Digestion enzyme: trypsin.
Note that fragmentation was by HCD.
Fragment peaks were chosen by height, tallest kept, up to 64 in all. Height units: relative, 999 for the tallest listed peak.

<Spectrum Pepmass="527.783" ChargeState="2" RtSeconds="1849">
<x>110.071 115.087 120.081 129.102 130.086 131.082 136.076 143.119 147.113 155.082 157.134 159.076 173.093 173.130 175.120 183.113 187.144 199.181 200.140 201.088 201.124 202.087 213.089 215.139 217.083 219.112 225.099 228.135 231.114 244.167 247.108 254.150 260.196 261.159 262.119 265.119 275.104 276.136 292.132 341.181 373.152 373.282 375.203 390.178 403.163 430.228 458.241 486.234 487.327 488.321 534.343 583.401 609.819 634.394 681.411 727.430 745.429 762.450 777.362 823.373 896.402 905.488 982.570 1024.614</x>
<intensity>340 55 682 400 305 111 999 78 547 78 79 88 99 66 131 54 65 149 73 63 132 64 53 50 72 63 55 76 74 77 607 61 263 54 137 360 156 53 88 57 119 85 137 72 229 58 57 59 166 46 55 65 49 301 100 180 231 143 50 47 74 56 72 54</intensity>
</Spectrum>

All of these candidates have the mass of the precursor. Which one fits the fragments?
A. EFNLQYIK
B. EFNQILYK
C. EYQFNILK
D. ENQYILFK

The answer is EYQFNILK, option C.

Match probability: 99%
Peak annotations:
immonium F 120.081
y1-H2O 129.102
y1-NH3 130.086
immonium Y 136.076
y1 147.113
internal-NI-CO 200.140
internal-NI 228.135
y4++ 244.167
y2 260.196
internal-FN 262.119
a2 265.119
b2-H2O 275.104
internal-QF 276.136
internal-YQ 292.132
y3 373.282
internal-FNI 375.203
internal-QFN 390.178
b3-H2O 403.163
y4 487.327
y5 634.394
y6-NH3 745.429
y6 762.450
b6-H2O 777.362